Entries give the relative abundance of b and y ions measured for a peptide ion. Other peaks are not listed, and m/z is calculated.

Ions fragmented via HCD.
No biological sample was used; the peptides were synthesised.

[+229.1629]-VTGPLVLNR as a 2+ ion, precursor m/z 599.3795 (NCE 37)
MZ:175.119; rel:420; annotation:y1
MZ:289.162; rel:60; annotation:y2
MZ:329.239; rel:420; annotation:b1
MZ:356.229; rel:10; annotation:y6²⁺
MZ:402.246; rel:60; annotation:y3
MZ:430.286; rel:170; annotation:b2
MZ:487.308; rel:440; annotation:b3
MZ:501.314; rel:60; annotation:y4
MZ:584.361; rel:40; annotation:b4
MZ:614.398; rel:20; annotation:y5
MZ:697.445; rel:999; annotation:b5
MZ:711.451; rel:150; annotation:y6
MZ:768.473; rel:400; annotation:y7
MZ:796.513; rel:749; annotation:b6
MZ:869.520; rel:999; annotation:y8
MZ:909.597; rel:180; annotation:b7
MZ:1023.640; rel:240; annotation:b8

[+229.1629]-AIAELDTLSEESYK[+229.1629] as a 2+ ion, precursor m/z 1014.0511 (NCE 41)
MZ:301.207; rel:999; annotation:b1
MZ:376.276; rel:400; annotation:y1
MZ:414.291; rel:539; annotation:b2
MZ:485.328; rel:370; annotation:b3
MZ:539.339; rel:160; annotation:y2
MZ:614.371; rel:440; annotation:b4
MZ:626.371; rel:200; annotation:y3
MZ:727.455; rel:90; annotation:b5
MZ:755.414; rel:90; annotation:y4
MZ:842.482; rel:270; annotation:b6
MZ:884.456; rel:40; annotation:y5
MZ:943.530; rel:80; annotation:b7
MZ:971.488; rel:80; annotation:y6
MZ:1056.614; rel:20; annotation:b8
MZ:1084.572; rel:20; annotation:y7
MZ:1185.620; rel:40; annotation:y8
MZ:1300.647; rel:10; annotation:y9

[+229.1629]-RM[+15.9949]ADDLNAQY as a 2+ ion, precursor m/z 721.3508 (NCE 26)
MZ:182.081; rel:40; annotation:y1
MZ:310.140; rel:140; annotation:y2
MZ:381.177; rel:50; annotation:y3
MZ:386.271; rel:30; annotation:b1
MZ:417.702; rel:300; annotation:b5²⁺
MZ:474.245; rel:40; annotation:b6²⁺
MZ:495.220; rel:20; annotation:y4
MZ:531.266; rel:270; annotation:b7²⁺
MZ:566.785; rel:330; annotation:b8²⁺
MZ:604.344; rel:10; annotation:b3
MZ:608.304; rel:120; annotation:y5
MZ:630.814; rel:999; annotation:b9²⁺
MZ:719.371; rel:150; annotation:b4
MZ:723.331; rel:30; annotation:y6
MZ:834.398; rel:210; annotation:b5
MZ:947.482; rel:50; annotation:b6
MZ:1061.525; rel:90; annotation:b7
MZ:1132.562; rel:180; annotation:b8
MZ:1260.620; rel:20; annotation:b9

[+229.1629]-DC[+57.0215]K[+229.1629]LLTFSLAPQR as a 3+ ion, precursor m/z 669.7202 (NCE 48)
MZ:175.119; rel:999; annotation:y1
MZ:303.178; rel:60; annotation:y2
MZ:345.197; rel:569; annotation:b1
MZ:400.230; rel:450; annotation:y3
MZ:409.730; rel:20; annotation:y7²⁺
MZ:431.746; rel:410; annotation:b3²⁺
MZ:471.267; rel:220; annotation:y4
MZ:488.289; rel:450; annotation:b4²⁺
MZ:505.228; rel:190; annotation:b2
MZ:544.831; rel:370; annotation:b5²⁺
MZ:584.352; rel:100; annotation:y5
MZ:595.354; rel:330; annotation:b6²⁺
MZ:668.889; rel:110; annotation:b7²⁺
MZ:671.383; rel:140; annotation:y6
MZ:712.405; rel:130; annotation:b8²⁺
MZ:818.452; rel:170; annotation:y7
MZ:831.982; rel:20; annotation:y12²⁺
MZ:862.486; rel:40; annotation:b3
MZ:919.500; rel:110; annotation:y8
MZ:975.570; rel:30; annotation:b4
MZ:1032.584; rel:100; annotation:y9
MZ:1088.654; rel:20; annotation:b5
MZ:1145.668; rel:50; annotation:y10

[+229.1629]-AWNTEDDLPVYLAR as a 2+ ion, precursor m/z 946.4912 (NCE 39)
MZ:175.119; rel:559; annotation:y1
MZ:246.156; rel:110; annotation:y2
MZ:301.207; rel:999; annotation:b1
MZ:359.240; rel:110; annotation:y3
MZ:487.287; rel:280; annotation:b2
MZ:522.303; rel:90; annotation:y4
MZ:601.330; rel:210; annotation:b3
MZ:621.372; rel:20; annotation:y5
MZ:702.377; rel:100; annotation:b4
MZ:718.425; rel:260; annotation:y6
MZ:831.509; rel:869; annotation:y7
MZ:1061.474; rel:470; annotation:b7
MZ:1174.558; rel:210; annotation:b8
MZ:1190.605; rel:50; annotation:y10
MZ:1271.611; rel:20; annotation:b9
MZ:1291.653; rel:50; annotation:y11
MZ:1370.679; rel:40; annotation:b10
MZ:1405.696; rel:60; annotation:y12
MZ:1591.775; rel:30; annotation:y13

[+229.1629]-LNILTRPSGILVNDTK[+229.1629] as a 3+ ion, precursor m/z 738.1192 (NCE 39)
MZ:343.254; rel:333; annotation:b1
MZ:376.276; rel:666; annotation:y1
MZ:457.297; rel:266; annotation:b2
MZ:470.811; rel:266; annotation:b6²⁺
MZ:477.323; rel:999; annotation:y2
MZ:570.381; rel:266; annotation:b3
MZ:591.364; rel:67; annotation:b9²⁺
MZ:592.350; rel:200; annotation:y3
MZ:647.906; rel:133; annotation:b10²⁺
MZ:683.465; rel:266; annotation:b4
MZ:704.448; rel:266; annotation:b11²⁺
MZ:753.982; rel:133; annotation:b12²⁺
MZ:784.513; rel:133; annotation:b5
MZ:805.462; rel:266; annotation:y5
MZ:811.004; rel:67; annotation:b13²⁺
MZ:821.988; rel:133; annotation:y13²⁺
MZ:868.517; rel:666; annotation:b14²⁺
MZ:878.530; rel:67; annotation:y14²⁺
MZ:918.546; rel:200; annotation:y6
MZ:935.552; rel:266; annotation:y15²⁺
MZ:1272.736; rel:133; annotation:y10

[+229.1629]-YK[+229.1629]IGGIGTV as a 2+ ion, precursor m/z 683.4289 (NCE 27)
MZ:219.134; rel:50; annotation:y2
MZ:276.155; rel:30; annotation:y3
MZ:389.239; rel:10; annotation:y4
MZ:393.234; rel:100; annotation:b1
MZ:460.802; rel:110; annotation:b4²⁺
MZ:489.313; rel:120; annotation:b5²⁺
MZ:503.282; rel:30; annotation:y6
MZ:545.855; rel:869; annotation:b6²⁺
MZ:574.366; rel:470; annotation:b7²⁺
MZ:616.366; rel:40; annotation:y7
MZ:624.889; rel:999; annotation:b8²⁺
MZ:750.491; rel:30; annotation:b2
MZ:863.576; rel:30; annotation:b3
MZ:920.597; rel:10; annotation:b4
MZ:973.624; rel:30; annotation:y8

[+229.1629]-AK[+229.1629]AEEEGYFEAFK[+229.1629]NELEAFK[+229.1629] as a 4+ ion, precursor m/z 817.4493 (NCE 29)
MZ:301.207; rel:111; annotation:b1
MZ:376.276; rel:740; annotation:y1
MZ:429.776; rel:592; annotation:b4²⁺
MZ:494.297; rel:740; annotation:b5²⁺
MZ:523.344; rel:481; annotation:y2
MZ:558.819; rel:703; annotation:b6²⁺
MZ:587.329; rel:555; annotation:b7²⁺
MZ:594.381; rel:740; annotation:y3
MZ:668.861; rel:814; annotation:b8²⁺
MZ:718.929; rel:407; annotation:y8²⁺
MZ:723.424; rel:666; annotation:y4
MZ:730.068; rel:444; annotation:b13³⁺
MZ:742.395; rel:481; annotation:b9²⁺
MZ:768.082; rel:407; annotation:b14³⁺
MZ:792.464; rel:407; annotation:y9²⁺
MZ:806.917; rel:851; annotation:b10²⁺
MZ:811.096; rel:999; annotation:b15³⁺
MZ:827.982; rel:444; annotation:y10²⁺
MZ:836.508; rel:703; annotation:y5
MZ:842.435; rel:481; annotation:b11²⁺
MZ:848.791; rel:629; annotation:b16³⁺
MZ:891.805; rel:777; annotation:b17³⁺
MZ:915.484; rel:333; annotation:b18³⁺
MZ:965.551; rel:296; annotation:y6
MZ:966.038; rel:777; annotation:y12²⁺
MZ:989.530; rel:259; annotation:y19³⁺
MZ:1047.569; rel:185; annotation:y13²⁺
MZ:1076.080; rel:555; annotation:y14²⁺
MZ:1079.593; rel:444; annotation:y7
MZ:1094.598; rel:222; annotation:b13²⁺
MZ:1116.630; rel:185; annotation:b6
MZ:1140.601; rel:259; annotation:y15²⁺
MZ:1173.652; rel:148; annotation:b7
MZ:1205.123; rel:259; annotation:y16²⁺
MZ:1336.715; rel:111; annotation:b8

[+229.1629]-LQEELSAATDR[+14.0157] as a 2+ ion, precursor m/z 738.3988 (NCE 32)
MZ:189.135; rel:999; annotation:y1
MZ:304.162; rel:30; annotation:y2
MZ:343.254; rel:410; annotation:b1
MZ:405.209; rel:20; annotation:y3
MZ:471.313; rel:190; annotation:b2
MZ:476.246; rel:30; annotation:y4
MZ:547.283; rel:50; annotation:y5
MZ:600.355; rel:150; annotation:b3
MZ:634.315; rel:90; annotation:y6
MZ:729.398; rel:380; annotation:b4
MZ:747.400; rel:130; annotation:y7
MZ:842.482; rel:120; annotation:b5
MZ:876.442; rel:90; annotation:y8
MZ:929.514; rel:100; annotation:b6
MZ:1000.551; rel:70; annotation:b7
MZ:1005.485; rel:90; annotation:y9
MZ:1071.588; rel:70; annotation:b8
MZ:1133.543; rel:160; annotation:y10
MZ:1172.636; rel:20; annotation:b9
MZ:1287.663; rel:170; annotation:b10

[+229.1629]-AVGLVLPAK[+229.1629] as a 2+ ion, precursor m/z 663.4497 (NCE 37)
MZ:301.207; rel:470; annotation:b1
MZ:376.276; rel:280; annotation:y1
MZ:400.276; rel:280; annotation:b2
MZ:447.313; rel:50; annotation:y2
MZ:457.297; rel:250; annotation:b3
MZ:544.366; rel:999; annotation:y3
MZ:570.381; rel:420; annotation:b4
MZ:657.450; rel:330; annotation:y4
MZ:669.450; rel:500; annotation:b5
MZ:756.518; rel:110; annotation:y5
MZ:782.534; rel:310; annotation:b6
MZ:869.602; rel:30; annotation:y6
MZ:926.624; rel:100; annotation:y7
MZ:950.624; rel:20; annotation:b8
MZ:1025.692; rel:50; annotation:y8

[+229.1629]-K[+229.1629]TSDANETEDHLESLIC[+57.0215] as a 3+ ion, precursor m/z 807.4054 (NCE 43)
MZ:179.048; rel:240; annotation:y1
MZ:292.133; rel:60; annotation:y2
MZ:294.218; rel:30; annotation:b1²⁺
MZ:344.742; rel:20; annotation:b2²⁺
MZ:388.258; rel:30; annotation:b3²⁺
MZ:445.771; rel:490; annotation:b4²⁺
MZ:481.290; rel:110; annotation:b5²⁺
MZ:538.311; rel:280; annotation:b6²⁺
MZ:587.428; rel:60; annotation:b1
MZ:602.832; rel:410; annotation:b7²⁺
MZ:653.356; rel:180; annotation:b8²⁺
MZ:688.476; rel:10; annotation:b2
MZ:717.877; rel:160; annotation:b9²⁺
MZ:775.391; rel:999; annotation:b10²⁺
MZ:843.920; rel:30; annotation:b11²⁺
MZ:890.535; rel:70; annotation:b4
MZ:961.572; rel:20; annotation:b5
MZ:1075.615; rel:30; annotation:b6
MZ:1204.657; rel:20; annotation:b7
MZ:1549.775; rel:20; annotation:b10